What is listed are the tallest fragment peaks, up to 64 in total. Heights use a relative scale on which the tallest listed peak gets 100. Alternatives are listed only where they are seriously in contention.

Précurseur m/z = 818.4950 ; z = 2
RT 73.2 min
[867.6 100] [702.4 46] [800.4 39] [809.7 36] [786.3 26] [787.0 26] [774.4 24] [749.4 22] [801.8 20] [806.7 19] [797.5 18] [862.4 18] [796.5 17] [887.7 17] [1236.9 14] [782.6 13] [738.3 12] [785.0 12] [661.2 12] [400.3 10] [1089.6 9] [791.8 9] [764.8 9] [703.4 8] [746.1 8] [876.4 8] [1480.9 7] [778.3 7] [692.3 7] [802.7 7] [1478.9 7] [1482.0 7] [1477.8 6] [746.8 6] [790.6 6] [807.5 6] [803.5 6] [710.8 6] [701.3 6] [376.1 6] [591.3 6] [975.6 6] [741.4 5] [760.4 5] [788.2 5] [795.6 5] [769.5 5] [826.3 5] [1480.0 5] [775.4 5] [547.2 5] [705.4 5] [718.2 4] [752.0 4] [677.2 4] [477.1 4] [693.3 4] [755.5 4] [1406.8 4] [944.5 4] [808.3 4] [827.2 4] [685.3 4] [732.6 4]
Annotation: 376.1 [y1], 477.1 [y2], 591.3 [y3], 692.3 [y4], 749.4 [y5], 862.4 [y6], 975.6 [y7], 1089.6 [y8], 1236.9 [y9], 400.3 [b1], 547.2 [b2], 661.2 [b3], 774.4 [b4], 887.7 [b5], 944.5 [b6], 809.7 [p-18^2+], 775.4 [b4 isotope]
Peptide: [TMT6plex]-K[Acetyl]FNILGTNTK[TMT6plex] (confident, 99%)
Formula: C69[13C]8H128N16[15N]2O20
Calculated monoisotopic mass: 1634.9761 Da
Precursor error: -0.4 ppm
Protein's organism: Homo sapiens
Measured neutral mass: 1634.975 Da
Stretches of unproven order: none

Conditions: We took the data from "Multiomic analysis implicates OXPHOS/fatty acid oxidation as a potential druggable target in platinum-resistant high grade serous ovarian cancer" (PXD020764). Organism of origin: Homo sapiens. Proteins were cut into peptides with trypsin. Setup: Orbitrap Fusion, CID. MS2 resolution: low (0.5 m/z tolerance).